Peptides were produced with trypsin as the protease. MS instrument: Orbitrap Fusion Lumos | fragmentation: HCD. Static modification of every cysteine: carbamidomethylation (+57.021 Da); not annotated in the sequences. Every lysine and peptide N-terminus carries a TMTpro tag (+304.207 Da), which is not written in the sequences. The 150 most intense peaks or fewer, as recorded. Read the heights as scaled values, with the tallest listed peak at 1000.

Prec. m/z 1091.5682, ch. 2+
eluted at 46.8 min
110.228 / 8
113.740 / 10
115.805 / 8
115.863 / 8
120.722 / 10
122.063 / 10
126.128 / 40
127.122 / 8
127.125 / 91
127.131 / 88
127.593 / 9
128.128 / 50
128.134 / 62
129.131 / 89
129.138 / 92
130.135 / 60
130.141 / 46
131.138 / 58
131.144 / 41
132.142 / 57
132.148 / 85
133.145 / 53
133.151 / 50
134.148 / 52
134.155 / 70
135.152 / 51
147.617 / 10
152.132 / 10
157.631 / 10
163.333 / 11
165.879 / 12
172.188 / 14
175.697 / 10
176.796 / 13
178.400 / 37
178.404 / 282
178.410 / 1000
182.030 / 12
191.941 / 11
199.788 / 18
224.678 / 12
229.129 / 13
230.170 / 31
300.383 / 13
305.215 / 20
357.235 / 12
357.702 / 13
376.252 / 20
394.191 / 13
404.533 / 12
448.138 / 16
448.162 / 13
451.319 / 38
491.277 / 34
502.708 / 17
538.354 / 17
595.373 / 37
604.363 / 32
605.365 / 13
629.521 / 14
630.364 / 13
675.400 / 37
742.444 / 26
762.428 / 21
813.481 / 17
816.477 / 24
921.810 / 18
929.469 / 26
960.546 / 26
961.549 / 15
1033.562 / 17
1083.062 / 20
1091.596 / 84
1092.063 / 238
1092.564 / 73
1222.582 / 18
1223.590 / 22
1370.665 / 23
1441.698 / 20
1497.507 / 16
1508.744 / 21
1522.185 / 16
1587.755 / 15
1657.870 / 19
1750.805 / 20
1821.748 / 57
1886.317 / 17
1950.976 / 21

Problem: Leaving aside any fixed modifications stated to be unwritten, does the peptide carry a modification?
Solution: No, none.

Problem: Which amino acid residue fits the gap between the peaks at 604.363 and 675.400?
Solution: The separation is 71.037, consistent with alanine (A) at residue mass 71.037.

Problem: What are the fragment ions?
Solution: 451.319 y1 +K; 538.354 y2 +S; 595.373 y3 +G; 742.444 y4 +F; 813.481 y5 +A; 960.546 y6 +F; 376.252 b1 +A; 491.277 b2 +D; 604.363 b3 +L; 675.400 b4 +A; 762.428 b5 +S; 1222.582 b10; 1587.755 b13 +FAF; 1083.062 precursor-NH3++; 305.215 whole tag; 126.128 tag reporter; 127.122 tag reporter; 127.125 tag reporter; 127.131 tag reporter; 128.128 tag reporter; 128.134 tag reporter; 129.131 tag reporter; 129.138 tag reporter; 130.135 tag reporter; 130.141 tag reporter; 131.138 tag reporter; 131.144 tag reporter; 132.142 tag reporter; 132.148 tag reporter; 133.145 tag reporter; 133.151 tag reporter; 134.148 tag reporter; 134.155 tag reporter; 135.152 tag reporter; 605.365 b3 iso1; 961.549 y6 iso1; 1223.590 b10 iso1

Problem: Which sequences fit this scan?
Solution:
1) ADLASSNSGDFAFGSK (99%)

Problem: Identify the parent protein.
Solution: E3 SUMO-protein ligase RanBP2 (RANBP2, P49792), residues 2851 to 2866.

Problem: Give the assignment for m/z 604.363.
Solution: The annotation at m/z 604.363 is b3, which stands for the first 3 residues (ADL), charge 1+.